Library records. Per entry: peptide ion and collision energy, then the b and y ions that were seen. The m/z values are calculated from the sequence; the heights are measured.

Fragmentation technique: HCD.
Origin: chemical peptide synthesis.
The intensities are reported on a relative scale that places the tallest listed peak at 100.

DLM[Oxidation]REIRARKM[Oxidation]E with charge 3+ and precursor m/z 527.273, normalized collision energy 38
148.060	28	y1+
229.118	14	b2+
295.096	5	y2+
423.191	4	y3+
460.261	100	y7++
465.745	2	b7++
501.263	17	b8++
524.782	5	y8++
532.255	6	b4+
579.314	7	b9++
650.329	8	y5+
661.297	25	b5+
676.350	3	y10++

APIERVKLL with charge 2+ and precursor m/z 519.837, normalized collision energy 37
132.102	13	y1+
169.097	29	b2+
245.186	23	y2+
282.181	3	b3+
373.281	6	y3+
397.748	7	b7++
411.224	3	b4+
435.792	3	y7++
454.290	26	b8++
472.349	1	y4+
484.319	53	y8++
567.325	12	b5+
628.450	15	y5+
666.393	6	b6+
757.493	75	y6+
794.488	51	b7+
870.577	100	y7+
907.572	4	b8+
967.630	26	y8+

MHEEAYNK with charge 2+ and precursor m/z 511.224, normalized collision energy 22
147.113	5	y1+
261.156	5	y2+
269.107	85	b2+
398.149	15	b3+
445.704	74	y7++
598.229	6	b5+
624.299	20	y5+
753.341	100	y6+
761.292	6	b6+
875.335	8	b7+
890.400	24	y7+